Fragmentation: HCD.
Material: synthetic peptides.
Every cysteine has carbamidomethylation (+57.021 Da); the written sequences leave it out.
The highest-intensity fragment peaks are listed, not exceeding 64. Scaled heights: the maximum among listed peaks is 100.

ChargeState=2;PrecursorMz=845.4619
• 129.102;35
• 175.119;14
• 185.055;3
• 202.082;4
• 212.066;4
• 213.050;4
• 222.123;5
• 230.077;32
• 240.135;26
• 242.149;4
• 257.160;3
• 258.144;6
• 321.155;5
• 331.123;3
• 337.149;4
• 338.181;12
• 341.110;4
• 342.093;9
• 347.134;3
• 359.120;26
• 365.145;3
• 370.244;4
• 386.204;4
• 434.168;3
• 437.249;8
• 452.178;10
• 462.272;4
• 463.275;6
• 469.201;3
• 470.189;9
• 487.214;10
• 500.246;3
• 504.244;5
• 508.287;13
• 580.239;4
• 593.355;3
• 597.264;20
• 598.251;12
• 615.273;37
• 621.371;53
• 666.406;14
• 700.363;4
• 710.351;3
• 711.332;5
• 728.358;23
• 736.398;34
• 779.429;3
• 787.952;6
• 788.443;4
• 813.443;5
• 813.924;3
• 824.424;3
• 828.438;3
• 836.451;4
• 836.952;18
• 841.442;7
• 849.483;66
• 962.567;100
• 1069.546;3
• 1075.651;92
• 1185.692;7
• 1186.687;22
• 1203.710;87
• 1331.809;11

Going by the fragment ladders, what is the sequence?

For the precursor at m/z 845.4619 in charge state 2+, the neutral mass is 1688.909 Da.

The y ions, taken from the C-terminus, build up from water plus a proton (19.018):
y1 175.119: +156.101 = R
y2 338.181: +163.062 = Y
y3 437.249: +99.068 = V
y4 508.287: +71.038 = A
y5 621.371: +113.084 = L/I
y6 736.398: +115.027 = D
y7 849.483: +113.085 = L/I
y8 962.567: +113.084 = L/I
y9 1075.651: +113.084 = L/I
y10 1203.710: +128.059 = Q
y11 1331.809: +128.099 = K
Difference between MH+ and the last y ion: 358.11 = a stretch of undetermined residues

b series read N-terminus first; origin at a proton (1.007):
b2 230.077: +229.070 = a gap that fits D + N (order open)
b3 359.120: +129.043 = E
b4 487.214: +128.094 = K
b5 615.273: +128.059 = Q
b6 728.358: +113.085 = L/I
b7 841.442: +113.084 = L/I
b9 1069.546: +228.104 = a gap that fits D + L/I, or E + V, or M + P, or N + N (order open)

Partial sequence: {229.070}EKQLLLDLAVYR. Each L may be isoleucine.

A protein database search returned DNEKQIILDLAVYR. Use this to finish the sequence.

DN weighs 229.070, for the gap of 229.070.
Total: 1688.910 Da calculated, 1688.909 Da from the precursor.

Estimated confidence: 99%
Fragment assignments:
y1	175.119
a2	202.082
b2-H2O	212.066
b2-NH3	213.050
b2	230.077
internal EK-H2O	240.135
internal QI	242.149
internal KQ	257.160
internal EK	258.144
y2-NH3	321.155
a3	331.123
y2	338.181
b3-H2O	341.110
b3-NH3	342.093
b3	359.120
internal KQI	370.244
internal EKQ	386.204
y3	437.249
b4-H2O	469.201
b4-NH3	470.189
b4	487.214
internal NEKQ	500.246
y4	508.287
y10-H2O++	593.355
b5-H2O	597.264
b5-NH3	598.251
b5	615.273
y5	621.371
y11++	666.406
a6	700.363
b6-H2O	710.351
b6-NH3	711.332
b6	728.358
y6	736.398
y13-NH3++	779.429
y13++	787.952
a7	813.443
parent-H2O++	836.451
parent-NH3++	836.952
b7	841.442
y7	849.483
y8	962.567
b9	1069.546
y9	1075.651
y10-H2O	1185.692
y10-NH3	1186.687
y10	1203.710
y11	1331.809